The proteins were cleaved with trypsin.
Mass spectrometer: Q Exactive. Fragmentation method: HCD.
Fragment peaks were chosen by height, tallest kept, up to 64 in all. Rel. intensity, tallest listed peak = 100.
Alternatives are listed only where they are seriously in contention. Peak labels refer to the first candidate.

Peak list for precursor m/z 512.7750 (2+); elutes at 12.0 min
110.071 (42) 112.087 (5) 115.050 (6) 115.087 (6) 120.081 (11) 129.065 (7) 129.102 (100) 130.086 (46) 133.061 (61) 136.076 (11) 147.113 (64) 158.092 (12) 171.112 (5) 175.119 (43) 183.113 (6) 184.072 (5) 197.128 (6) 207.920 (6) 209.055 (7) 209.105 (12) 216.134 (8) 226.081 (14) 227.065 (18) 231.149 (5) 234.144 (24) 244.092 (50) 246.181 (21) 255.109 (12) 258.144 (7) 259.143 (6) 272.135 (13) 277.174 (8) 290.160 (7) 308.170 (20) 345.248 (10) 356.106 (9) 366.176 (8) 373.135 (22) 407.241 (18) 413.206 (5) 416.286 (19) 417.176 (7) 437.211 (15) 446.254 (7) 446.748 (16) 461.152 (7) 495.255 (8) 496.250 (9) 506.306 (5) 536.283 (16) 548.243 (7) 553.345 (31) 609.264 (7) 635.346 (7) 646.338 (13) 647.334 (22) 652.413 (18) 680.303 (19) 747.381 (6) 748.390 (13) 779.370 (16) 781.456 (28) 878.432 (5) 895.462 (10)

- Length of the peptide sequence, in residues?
  Residues: 9.

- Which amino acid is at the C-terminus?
  K, that is, lysine.

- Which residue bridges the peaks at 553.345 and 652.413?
  Gap 99.068: valine (V), residue mass 99.068.

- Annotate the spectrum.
  y1 +K at 147.113, y2 +V at 246.181, y3 +V at 345.248, y4 +A at 416.286, y5 +H at 553.345, y5++ at 277.174, y6 +V at 652.413, y7 +E at 781.456, b2 +DQ at 244.092, b3 +E at 373.135, b5 +VH at 609.264, b6 +A at 680.303, b7 +V at 779.370, b8 +V at 878.432, y1-H2O at 129.102, y1-NH3 at 130.086, y8-H2O++ at 446.254, y8-NH3++ at 446.748, b2-H2O at 226.081, b2-NH3 at 227.065, b3-NH3 at 356.106, internal-AV at 171.112, internal-HA at 209.105, internal-VHA at 308.170, internal-EVH at 366.176, internal-VHAV at 407.241, internal-EVHA at 437.211, imm H at 110.071

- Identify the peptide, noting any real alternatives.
  DQEVHAVVK [99%]